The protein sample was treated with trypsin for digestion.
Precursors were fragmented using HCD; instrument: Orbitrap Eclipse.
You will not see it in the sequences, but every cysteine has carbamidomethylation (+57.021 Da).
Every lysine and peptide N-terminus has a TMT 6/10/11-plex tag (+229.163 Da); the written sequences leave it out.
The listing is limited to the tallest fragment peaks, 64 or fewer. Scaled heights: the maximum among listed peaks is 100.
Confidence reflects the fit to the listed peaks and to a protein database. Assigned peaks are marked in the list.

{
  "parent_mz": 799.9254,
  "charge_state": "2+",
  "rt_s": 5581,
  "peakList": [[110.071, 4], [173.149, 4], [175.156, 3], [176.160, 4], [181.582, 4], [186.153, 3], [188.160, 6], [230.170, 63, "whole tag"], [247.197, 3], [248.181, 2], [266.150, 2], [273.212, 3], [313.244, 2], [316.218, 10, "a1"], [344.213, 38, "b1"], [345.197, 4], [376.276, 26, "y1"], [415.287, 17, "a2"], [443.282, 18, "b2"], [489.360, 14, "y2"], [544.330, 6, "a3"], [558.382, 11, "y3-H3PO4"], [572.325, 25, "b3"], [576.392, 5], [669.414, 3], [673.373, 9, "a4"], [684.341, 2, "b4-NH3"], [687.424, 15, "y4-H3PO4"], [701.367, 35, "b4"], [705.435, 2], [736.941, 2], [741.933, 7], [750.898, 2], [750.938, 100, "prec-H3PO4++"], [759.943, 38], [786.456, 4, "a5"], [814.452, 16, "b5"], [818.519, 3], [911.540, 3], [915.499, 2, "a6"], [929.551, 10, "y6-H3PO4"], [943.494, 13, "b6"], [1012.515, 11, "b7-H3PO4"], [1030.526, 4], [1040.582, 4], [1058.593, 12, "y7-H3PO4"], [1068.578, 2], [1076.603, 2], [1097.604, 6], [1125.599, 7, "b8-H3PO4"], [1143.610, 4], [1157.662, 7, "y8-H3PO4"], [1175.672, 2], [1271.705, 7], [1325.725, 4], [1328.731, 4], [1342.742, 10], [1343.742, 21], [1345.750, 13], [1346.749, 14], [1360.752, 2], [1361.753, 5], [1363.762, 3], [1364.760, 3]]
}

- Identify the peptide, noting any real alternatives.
  NVEELES[Phospho]LK - very high, 99%

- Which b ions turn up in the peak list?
  b1, b2, b3, b4, b5 and b6.